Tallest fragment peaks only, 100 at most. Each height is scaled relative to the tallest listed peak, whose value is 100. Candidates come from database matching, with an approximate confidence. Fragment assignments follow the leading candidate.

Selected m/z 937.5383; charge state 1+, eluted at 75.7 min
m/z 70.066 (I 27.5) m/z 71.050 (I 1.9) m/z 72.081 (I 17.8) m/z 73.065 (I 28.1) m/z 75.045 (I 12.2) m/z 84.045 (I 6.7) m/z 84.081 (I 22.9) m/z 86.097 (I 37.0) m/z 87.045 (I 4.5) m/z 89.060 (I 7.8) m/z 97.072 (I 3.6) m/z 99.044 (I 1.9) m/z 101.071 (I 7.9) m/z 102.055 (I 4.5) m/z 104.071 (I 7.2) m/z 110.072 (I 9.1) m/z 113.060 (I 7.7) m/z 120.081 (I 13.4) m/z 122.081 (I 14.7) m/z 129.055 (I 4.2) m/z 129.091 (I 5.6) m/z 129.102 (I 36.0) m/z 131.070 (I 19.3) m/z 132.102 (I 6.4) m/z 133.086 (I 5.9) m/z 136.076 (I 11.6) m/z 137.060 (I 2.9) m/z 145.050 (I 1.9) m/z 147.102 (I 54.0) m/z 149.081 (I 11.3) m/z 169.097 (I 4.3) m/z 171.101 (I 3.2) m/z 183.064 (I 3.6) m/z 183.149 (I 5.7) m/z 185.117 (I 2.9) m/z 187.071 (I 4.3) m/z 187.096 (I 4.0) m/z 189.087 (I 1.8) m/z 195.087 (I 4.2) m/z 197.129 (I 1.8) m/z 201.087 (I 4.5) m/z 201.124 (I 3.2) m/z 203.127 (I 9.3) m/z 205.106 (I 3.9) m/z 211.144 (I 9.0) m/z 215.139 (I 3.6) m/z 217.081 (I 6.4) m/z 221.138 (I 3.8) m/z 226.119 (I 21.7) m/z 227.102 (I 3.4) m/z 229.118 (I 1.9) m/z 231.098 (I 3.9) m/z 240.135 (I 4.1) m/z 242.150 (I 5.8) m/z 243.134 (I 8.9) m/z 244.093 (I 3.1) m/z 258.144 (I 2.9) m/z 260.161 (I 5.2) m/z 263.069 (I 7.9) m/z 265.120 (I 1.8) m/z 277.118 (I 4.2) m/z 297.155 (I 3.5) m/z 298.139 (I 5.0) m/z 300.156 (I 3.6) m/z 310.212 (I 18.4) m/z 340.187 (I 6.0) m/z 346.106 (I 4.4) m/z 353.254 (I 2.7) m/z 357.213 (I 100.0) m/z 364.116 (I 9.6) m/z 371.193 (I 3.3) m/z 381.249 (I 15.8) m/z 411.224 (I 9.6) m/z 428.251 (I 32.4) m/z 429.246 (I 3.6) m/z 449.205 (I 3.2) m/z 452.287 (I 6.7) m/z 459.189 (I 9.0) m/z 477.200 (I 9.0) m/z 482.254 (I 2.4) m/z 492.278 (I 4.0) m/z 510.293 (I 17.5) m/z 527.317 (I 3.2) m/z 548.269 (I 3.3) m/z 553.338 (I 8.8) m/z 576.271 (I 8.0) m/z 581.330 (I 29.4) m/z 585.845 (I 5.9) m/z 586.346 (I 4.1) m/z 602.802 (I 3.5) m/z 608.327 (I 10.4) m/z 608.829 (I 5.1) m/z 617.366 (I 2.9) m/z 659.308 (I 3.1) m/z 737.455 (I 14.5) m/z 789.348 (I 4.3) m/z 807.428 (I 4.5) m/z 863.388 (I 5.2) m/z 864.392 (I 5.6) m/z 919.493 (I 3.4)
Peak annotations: {"P immonium": 70.066, "V immonium": 72.081, "E-H2O immonium": 84.045, "L/I immonium": 86.097, "Q immonium": 101.071, "E immonium": 102.055, "y1": 132.102, "b2": 201.087, "y2-H2O": 242.150, "y2": 260.161, "internal-APQ": 297.155, "b3": 298.139, "internal-PLV": 310.212, "internal-EPL": 340.187, "y3": 357.213, "internal-PLVA": 381.249, "b4": 411.224, "y4": 428.251, "b5-H2O": 492.278, "b5": 510.293, "y5": 527.317, "a6": 553.338, "b6": 581.330, "y7": 737.455}
Sequence: AEPLVAPQL, 0.99
Molecular formula: C43H72N10O13
Calculated mass: 936.5280 Da
Precursor mass error: +3.2 ppm
Matched intensity: 41%
Backbone bonds with an ion: 7 of 8
Protein: Nucleolar GTP-binding protein 2 (GNL2, Q13823)
Residues: 465-473
Taxon: Homo sapiens
Neutral mass: 936.531 Da

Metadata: Sample origin: Homo sapiens. Sample details: strain: HMy2.C1R transfected with HLA-B*40:02; material: B lymphoblastoid cells; extract: HLA class I-bound peptides (W6/32 immunoaffinity, acid elution). No protease was added before measurement. MS instrument: Q Exactive | fragmentation: HCD.